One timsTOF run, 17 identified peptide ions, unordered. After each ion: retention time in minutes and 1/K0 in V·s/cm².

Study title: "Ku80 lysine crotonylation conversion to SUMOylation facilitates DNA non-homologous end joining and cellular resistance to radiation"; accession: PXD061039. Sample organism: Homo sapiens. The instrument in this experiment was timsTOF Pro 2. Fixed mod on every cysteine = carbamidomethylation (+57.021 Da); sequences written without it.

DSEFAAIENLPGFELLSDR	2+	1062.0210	85.4	1.223
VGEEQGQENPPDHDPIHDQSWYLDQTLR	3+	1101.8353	45.2	1.077
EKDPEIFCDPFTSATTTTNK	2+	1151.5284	47.2	1.273
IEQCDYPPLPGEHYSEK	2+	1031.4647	26.5	1.160
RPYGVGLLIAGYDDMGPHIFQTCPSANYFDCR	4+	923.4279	76.6	0.932
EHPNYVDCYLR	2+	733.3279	23.0	0.993
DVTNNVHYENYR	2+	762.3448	12.2	1.021
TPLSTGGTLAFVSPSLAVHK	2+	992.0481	53.1	1.292
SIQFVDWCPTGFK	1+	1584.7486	63.1	0.836
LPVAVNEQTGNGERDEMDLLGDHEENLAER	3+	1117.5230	45.9	1.140
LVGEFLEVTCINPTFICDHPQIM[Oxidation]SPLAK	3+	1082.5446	78.6	1.107
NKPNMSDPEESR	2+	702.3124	4.3	0.966
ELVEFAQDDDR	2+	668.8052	27.4	0.966
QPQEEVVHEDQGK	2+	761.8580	5.7	1.030
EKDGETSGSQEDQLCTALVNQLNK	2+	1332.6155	44.8	1.312
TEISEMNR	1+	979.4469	7.0	1.130
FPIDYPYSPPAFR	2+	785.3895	60.9	1.057